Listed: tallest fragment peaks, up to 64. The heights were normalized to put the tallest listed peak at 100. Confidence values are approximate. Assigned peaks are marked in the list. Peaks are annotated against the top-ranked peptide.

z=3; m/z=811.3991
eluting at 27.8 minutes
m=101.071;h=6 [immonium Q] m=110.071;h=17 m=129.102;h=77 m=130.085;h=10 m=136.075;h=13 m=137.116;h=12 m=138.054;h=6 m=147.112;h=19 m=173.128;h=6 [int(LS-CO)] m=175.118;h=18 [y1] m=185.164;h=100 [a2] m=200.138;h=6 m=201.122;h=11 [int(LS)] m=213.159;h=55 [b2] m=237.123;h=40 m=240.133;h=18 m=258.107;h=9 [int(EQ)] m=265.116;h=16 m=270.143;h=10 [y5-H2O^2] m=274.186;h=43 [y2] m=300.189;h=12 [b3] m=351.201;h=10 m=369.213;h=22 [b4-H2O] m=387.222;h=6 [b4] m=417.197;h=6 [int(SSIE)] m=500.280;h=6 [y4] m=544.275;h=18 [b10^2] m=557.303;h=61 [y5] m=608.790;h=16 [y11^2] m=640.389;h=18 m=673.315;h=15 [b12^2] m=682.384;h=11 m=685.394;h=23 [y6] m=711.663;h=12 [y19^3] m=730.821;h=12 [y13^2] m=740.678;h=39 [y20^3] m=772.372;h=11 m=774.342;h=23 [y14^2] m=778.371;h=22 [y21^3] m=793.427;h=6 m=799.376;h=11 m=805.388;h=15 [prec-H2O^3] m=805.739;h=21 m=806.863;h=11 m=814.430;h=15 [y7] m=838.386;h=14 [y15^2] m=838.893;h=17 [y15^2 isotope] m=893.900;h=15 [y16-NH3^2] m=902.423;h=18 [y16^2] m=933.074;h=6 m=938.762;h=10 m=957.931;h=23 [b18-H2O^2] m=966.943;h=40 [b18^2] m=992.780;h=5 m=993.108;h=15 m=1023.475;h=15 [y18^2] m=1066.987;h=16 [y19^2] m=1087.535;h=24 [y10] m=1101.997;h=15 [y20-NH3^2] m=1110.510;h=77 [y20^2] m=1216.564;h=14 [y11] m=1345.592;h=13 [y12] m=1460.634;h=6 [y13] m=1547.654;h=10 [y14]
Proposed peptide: VLSSIEQKSN[+0.9840]EEGSEEKGPEVR
Estimated probability: 0.99
Modified residues: deamidation on N10 | Cleavages seen: 17 of 21 | From protein: 14-3-3 protein sigma (SFN, P31947) | Neutral mass: 2431.175 Da

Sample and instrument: Derived from Homo sapiens. Conditions of this sample: material: cell lysate; method: SILAC, Q Exactive; silac pair: MCF-10A vs MCF-7. Digestion: trypsin. Fragmentation mode: HCD.